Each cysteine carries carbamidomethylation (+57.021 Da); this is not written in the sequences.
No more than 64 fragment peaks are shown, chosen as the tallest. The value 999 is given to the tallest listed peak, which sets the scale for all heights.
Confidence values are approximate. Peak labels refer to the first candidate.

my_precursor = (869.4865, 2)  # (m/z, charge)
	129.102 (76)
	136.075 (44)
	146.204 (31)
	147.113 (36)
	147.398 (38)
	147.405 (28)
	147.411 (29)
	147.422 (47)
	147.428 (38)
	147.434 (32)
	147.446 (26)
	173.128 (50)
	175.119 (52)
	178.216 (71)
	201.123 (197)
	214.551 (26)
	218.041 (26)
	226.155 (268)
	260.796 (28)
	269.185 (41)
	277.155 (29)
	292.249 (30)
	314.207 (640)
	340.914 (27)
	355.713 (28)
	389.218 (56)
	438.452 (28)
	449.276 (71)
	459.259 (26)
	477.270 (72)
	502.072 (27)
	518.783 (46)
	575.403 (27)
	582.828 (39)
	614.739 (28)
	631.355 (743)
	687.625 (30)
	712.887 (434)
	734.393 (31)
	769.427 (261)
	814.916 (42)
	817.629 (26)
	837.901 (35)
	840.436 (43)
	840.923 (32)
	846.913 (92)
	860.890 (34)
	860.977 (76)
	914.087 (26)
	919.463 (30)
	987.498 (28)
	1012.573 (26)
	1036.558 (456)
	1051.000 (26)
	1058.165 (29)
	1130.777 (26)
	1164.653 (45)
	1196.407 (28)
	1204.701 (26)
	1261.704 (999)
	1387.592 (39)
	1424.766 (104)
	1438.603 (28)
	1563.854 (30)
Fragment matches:
136.08	imm(Y)
173.13	a(2)
175.12	y(1)
201.12	b(2)
226.16	int PK
277.16	int LY
314.21	b(3)
389.22	int YPK
449.28	a(4)
459.26	b(4)-H2O
477.27	b(4)
518.78	y(8)^2
582.83	y(9)^2
631.36	y(10)^2
712.89	y(11)^2
769.43	y(12)^2
840.44	y(6)
860.98	prec-NH3^2
1012.57	b(9)
1036.56	y(8)
1164.65	y(9)
1261.70	y(10)
1424.77	y(11)
1563.85	b(13)
Peptide matches:
#1 SILYPKPVNFQLYR | firm
Mods: none; Calculated monoisotopic mass: 1736.9614 Da; Order taken from the database: S1-I2, P7-V8, F10-Y13

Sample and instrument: Sample conditions: run type: standard. The method of fragmentation was HCD. No biological sample was used; the peptides were synthesised.